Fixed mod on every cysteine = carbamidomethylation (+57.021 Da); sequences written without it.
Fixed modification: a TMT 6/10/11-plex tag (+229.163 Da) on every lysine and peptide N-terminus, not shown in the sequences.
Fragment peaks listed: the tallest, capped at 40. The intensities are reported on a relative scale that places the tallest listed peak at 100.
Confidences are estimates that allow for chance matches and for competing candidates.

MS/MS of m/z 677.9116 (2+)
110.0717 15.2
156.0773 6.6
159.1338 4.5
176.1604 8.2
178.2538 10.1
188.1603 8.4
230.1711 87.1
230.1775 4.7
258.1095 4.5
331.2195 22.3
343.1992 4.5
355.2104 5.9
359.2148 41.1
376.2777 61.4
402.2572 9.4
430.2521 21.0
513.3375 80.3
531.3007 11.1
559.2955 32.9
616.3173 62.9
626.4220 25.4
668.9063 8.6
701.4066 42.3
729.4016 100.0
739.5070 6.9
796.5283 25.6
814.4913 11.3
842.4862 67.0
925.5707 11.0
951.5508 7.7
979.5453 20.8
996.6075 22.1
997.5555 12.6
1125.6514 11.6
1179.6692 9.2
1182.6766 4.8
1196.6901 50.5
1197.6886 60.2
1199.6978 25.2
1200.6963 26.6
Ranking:
  EAEGLIHK | secure, 99%
PTMs: only the fixed ones
Precursor error: +4.8 ppm
Bond coverage: 7 of 7
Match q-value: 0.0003
Protein: Ribosomal protein uS12 methylthiotransferase RimO (rimO, Q24W37)
Observed mass: 1353.809 Da
Stretches of unproven order: none
Marked peaks:
b5	729.40
cleaved tag	230.17
y2	513.34
b6	842.49
b4	616.32
y1	376.28
a5	701.41
b1	359.21
b3	559.30
y5	796.53
y3	626.42
a1	331.22
y7	996.61
b2	430.25
b7	979.55
immonium H	110.07
a6	814.49
a3	531.30
y6	925.57
a2	402.26
precursor-H2O²⁺	668.91
a7	951.55
y4	739.51
int AEG	258.11

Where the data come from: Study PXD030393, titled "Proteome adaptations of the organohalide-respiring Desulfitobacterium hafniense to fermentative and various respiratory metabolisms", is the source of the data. Sample source (organism): Desulfitobacterium hafniense DCB-2. Experimental condition: strain: DCB-2; material: cells; extract: OFF-Gel peptide fraction; fraction: 05. Proteins were cut into peptides with trypsin. Fragment spectra were generated by HCD and measured on Orbitrap Fusion Lumos.